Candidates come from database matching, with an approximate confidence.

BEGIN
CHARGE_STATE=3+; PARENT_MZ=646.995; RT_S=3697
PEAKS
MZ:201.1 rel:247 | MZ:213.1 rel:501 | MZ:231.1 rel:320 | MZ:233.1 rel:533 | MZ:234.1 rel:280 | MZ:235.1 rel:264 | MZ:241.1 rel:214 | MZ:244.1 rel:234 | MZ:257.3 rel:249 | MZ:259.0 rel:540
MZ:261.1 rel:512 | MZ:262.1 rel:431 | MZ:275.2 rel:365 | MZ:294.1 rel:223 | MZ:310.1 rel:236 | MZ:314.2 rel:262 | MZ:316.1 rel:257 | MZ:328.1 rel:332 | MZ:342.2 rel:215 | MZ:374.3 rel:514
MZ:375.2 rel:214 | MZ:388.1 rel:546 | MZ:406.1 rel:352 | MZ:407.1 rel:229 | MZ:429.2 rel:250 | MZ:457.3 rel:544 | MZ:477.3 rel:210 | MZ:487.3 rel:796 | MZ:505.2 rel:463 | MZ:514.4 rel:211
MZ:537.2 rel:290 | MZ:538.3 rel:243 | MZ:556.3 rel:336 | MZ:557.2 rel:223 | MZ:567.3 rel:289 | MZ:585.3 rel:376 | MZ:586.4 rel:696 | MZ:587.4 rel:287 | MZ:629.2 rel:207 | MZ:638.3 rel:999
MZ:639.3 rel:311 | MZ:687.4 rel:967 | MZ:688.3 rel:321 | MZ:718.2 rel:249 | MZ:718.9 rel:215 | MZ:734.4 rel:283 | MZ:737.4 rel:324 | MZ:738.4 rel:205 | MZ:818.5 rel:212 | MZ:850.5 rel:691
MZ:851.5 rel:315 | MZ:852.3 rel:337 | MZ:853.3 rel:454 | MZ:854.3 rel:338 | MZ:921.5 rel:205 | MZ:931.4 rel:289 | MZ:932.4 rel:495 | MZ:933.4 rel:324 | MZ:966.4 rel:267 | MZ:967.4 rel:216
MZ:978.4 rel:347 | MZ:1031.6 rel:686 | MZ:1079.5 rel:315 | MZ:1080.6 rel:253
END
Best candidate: EEFVPTEEGAYTVIVQK
Confidence: 0.99
Theoretical neutral mass: 1937.9622 Da | Cleavages seen: 11 of 16 | Observed mass: 1937.963 Da | Residues the ladder does not order: P5-E8, Q16-K17
Fragment assignments:
ion	m/z
a2	231.1
b2-H2O	241.1
b2	259.0
y2	275.2
y3	374.3
b3-H2O	388.1
b3	406.1
y4	487.3
b4	505.2
y5	586.4
y5 M+1	587.4
y6	687.4
y6 M+1	688.3
y7	850.5
y7 M+1	851.5
y8	921.5
y9	978.4

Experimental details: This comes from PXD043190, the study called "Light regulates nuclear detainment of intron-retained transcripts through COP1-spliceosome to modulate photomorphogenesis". The sample was obtained from Arabidopsis thaliana. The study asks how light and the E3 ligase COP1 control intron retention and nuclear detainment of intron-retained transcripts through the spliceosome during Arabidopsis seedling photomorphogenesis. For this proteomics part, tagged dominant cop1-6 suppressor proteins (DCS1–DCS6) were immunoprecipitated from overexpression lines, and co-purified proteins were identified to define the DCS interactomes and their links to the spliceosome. Experimental condition: genotype: DCS6 overexpression (YFP tag); treatment: immunoprecipitation bait DCS6 (YFP tag). The protease used was trypsin. Peptides were fragmented with HCD and the spectra were recorded on Orbitrap Fusion. MS2 resolution: low (0.5 m/z tolerance).